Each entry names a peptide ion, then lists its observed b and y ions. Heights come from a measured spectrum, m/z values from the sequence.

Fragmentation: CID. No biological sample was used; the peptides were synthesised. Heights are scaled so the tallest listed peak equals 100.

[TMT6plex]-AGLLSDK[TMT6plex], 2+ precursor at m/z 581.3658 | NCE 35
301.207: 22 b1
358.229: 12 b2
376.276: 100 y1
402.755: 1 y5(2+)
431.266: 3 y6(2+)
471.313: 41 b3
491.303: 11 y2
584.397: 3 b4
671.429: 11 b5
691.419: 28 y4
786.456: 87 b6
804.503: 12 y5
861.524: 24 y6

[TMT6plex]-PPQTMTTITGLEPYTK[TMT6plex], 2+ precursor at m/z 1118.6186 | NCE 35
376.276: 33 y1
477.323: 16 y2
552.334: 6 b3
569.321: 2 y8(2+)
625.863: 2 y9(2+)
640.387: 4 y3
653.382: 8 b4
676.387: 5 y10(2+)
726.911: 2 y11(2+)
737.440: 100 y4
784.422: 14 b5
842.955: 2 y13(2+)
866.482: 16 y5
885.470: 11 b6
906.984: 2 y14(2+)
979.566: 23 y6
986.518: 20 b7
1036.588: 22 y7
1099.602: 19 b8
1137.635: 22 y8
1200.650: 14 b9
1250.719: 10 y9
1257.671: 11 b10
1351.767: 8 y10
1370.755: 24 b11
1452.815: 16 y11
1499.798: 66 b12
1583.855: 6 y12
1596.850: 1 b13
1684.903: 4 y13
1759.914: 5 b14
1860.961: 19 b15
1910.014: 7 y15

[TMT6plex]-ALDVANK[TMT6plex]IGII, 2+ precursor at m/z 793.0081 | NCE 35
301.207: 8 b1
302.207: 1 y3
414.291: 7 b2
415.292: 2 y4
529.318: 52 b3
586.366: 47 y9(2+)
628.387: 25 b4
642.908: 52 y10(2+)
670.919: 79 b9(2+)
699.424: 11 b5
727.461: 100 b10(2+)
772.549: 6 y5
813.467: 6 b6
886.592: 7 y6
957.629: 12 y7
1056.698: 30 y8
1170.725: 1 b7
1171.725: 8 y9
1284.809: 5 y10

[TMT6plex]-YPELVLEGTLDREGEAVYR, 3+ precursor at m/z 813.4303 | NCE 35
338.182: 3 y2
393.234: 31 b1
437.251: 2 y3
490.286: 86 b2
508.288: 31 y4
547.765: 3 y9(2+)
604.307: 4 y10(2+)
619.329: 26 b3
637.330: 4 y5
654.831: 6 y11(2+)
683.341: 100 y12(2+)
694.352: 27 y6
732.413: 23 b4
747.863: 9 y13(2+)
823.394: 14 y7
831.481: 32 b5
853.939: 8 y15(2+)
872.970: 23 b13(2+)
901.480: 10 b14(2+)
910.481: 33 y16(2+)
944.565: 15 b6
966.002: 58 b15(2+)
975.002: 10 y17(2+)
979.496: 12 y8
1001.520: 15 b16(2+)
1023.529: 80 y18(2+)
1051.054: 42 b17(2+)
1073.608: 34 b7
1094.522: 2 y9
1130.630: 5 b8
1132.586: 47 b18(2+)
1207.607: 1 y10
1231.677: 3 b9
1344.761: 1 b10
1365.676: 5 y12
1459.788: 22 b11

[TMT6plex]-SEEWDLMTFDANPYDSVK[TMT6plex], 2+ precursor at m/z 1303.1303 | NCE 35
376.276: 7 y1
446.245: 7 b2
475.344: 4 y2
562.376: 57 y3
575.287: 17 b3
677.403: 8 y4
761.367: 11 b4
840.466: 3 y5
876.394: 100 b5
937.519: 57 y6
989.478: 43 b6
1051.562: 16 y7
1120.518: 40 b7
1122.599: 80 y8
1221.566: 18 b8
1237.626: 26 y9
1368.634: 8 b9
1384.695: 18 y10
1483.661: 65 b10
1485.742: 36 y11
1554.698: 15 b11
1616.783: 16 y12
1668.741: 30 b12
1729.867: 31 y13
1765.794: 1 b13
1844.894: 7 y14
1928.857: 2 b14